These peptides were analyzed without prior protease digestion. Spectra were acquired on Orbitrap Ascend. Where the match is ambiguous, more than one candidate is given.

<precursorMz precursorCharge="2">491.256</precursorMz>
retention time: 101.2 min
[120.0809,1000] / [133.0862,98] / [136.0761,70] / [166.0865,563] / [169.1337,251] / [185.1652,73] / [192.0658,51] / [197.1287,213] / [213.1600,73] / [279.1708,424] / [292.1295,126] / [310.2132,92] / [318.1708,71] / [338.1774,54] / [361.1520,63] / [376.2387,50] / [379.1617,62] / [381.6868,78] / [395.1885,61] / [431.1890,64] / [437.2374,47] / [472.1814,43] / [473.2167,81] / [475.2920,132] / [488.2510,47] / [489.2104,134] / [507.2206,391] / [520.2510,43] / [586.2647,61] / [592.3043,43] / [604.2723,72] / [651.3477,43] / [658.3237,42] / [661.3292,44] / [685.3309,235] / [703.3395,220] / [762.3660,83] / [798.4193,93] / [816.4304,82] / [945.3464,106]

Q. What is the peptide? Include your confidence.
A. SGFSQPVIF (0.99)

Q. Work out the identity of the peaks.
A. 166.0865 [y(1) +F], 279.1708 [y(2) +I], 475.2920 [y(4) +PV], 292.1295 [b(3) +SGF], 379.1617 [b(4) +S], 507.2206 [b(5) +Q], 604.2723 [b(6) +P], 703.3395 [b(7) +V], 816.4304 [b(8) +I], 361.1520 [b(4)-H2O], 489.2104 [b(5)-H2O], 586.2647 [b(6)-H2O], 685.3309 [b(7)-H2O], 798.4193 [b(8)-H2O], 169.1337 [internal PV-CO], 185.1652 [internal VI-CO], 197.1287 [internal PV], 213.1600 [internal VI], 310.2132 [internal PVI], 120.0809 [Imm-F]

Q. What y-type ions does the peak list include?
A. y1, y2 and y4.

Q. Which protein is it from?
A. Disabled homolog 2 (DAB2, P98082), residues 538 to 546.

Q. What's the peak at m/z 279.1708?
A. Identity of m/z 279.1708: y(2) - the last 2 residues (IF), charge 1+.